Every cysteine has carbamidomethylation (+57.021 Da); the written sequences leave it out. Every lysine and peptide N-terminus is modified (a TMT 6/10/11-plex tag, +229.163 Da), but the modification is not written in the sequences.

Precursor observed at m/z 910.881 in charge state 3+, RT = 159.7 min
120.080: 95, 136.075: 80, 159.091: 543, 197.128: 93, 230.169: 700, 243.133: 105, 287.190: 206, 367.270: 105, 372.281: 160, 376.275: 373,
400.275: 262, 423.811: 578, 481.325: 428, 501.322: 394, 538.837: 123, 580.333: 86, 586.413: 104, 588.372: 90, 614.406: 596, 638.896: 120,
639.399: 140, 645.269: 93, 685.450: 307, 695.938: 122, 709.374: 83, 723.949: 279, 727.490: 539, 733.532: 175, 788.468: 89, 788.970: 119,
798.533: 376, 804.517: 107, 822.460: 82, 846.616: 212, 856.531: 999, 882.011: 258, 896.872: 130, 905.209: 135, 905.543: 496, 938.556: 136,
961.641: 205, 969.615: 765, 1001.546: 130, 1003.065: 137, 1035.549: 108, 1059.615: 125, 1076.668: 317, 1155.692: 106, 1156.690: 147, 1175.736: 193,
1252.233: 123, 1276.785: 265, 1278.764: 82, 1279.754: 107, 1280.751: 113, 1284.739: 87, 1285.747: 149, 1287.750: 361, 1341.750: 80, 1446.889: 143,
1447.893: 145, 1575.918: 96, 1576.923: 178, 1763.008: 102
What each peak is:
m/z 159.091: immonium W
m/z 230.169: intact tag
m/z 243.133: int(IE)
m/z 287.190: b1+
m/z 367.270: y2++
m/z 372.281: a2+
m/z 376.275: y1+
m/z 400.275: b2+
m/z 423.811: y3++
m/z 481.325: y4++
m/z 501.322: b3+
m/z 538.837: y5++
m/z 586.413: a4+
m/z 588.372: y6++
m/z 614.406: b4+
m/z 638.896: y7++
m/z 639.399: y7++ isotope
m/z 723.949: y9++
m/z 727.490: b5+
m/z 733.532: y2+
m/z 788.468: y10++
m/z 788.970: y10++ isotope
m/z 846.616: y3+
m/z 856.531: b6+
m/z 905.209: parent-NH3+++
m/z 961.641: y4+
m/z 969.615: b7+
m/z 1076.668: y5+
m/z 1155.692: b8+
m/z 1156.690: b8+ isotope
m/z 1175.736: y6+
m/z 1276.785: y7+
m/z 1284.739: b9+
m/z 1341.750: b10+
m/z 1446.889: y9+
m/z 1447.893: y9+ isotope
m/z 1575.918: y10+
m/z 1576.923: y10+ isotope
Ranked matches: {"GLTLIELWEGLTVDDIKK": 0.99}
Mods: only the fixed ones | Chemical formula: C118[13C]12H215N24[15N]3O35 | Calculated monoisotopic mass: 2729.6188 Da | Matched intensity: 72% | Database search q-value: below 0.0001 | Species: Felis catus | Precursor neutral mass: 2729.621 Da

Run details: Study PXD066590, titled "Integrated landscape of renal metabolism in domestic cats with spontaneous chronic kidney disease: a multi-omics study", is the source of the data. Source species: Felis catus. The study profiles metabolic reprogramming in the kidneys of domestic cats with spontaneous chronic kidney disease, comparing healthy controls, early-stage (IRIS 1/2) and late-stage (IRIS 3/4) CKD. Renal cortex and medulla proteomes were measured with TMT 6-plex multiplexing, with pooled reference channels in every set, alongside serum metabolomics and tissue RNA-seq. Experimental condition: material: kidney cortex. The protein sample was treated with trypsin for digestion. Spectrometer: Orbitrap Fusion Lumos.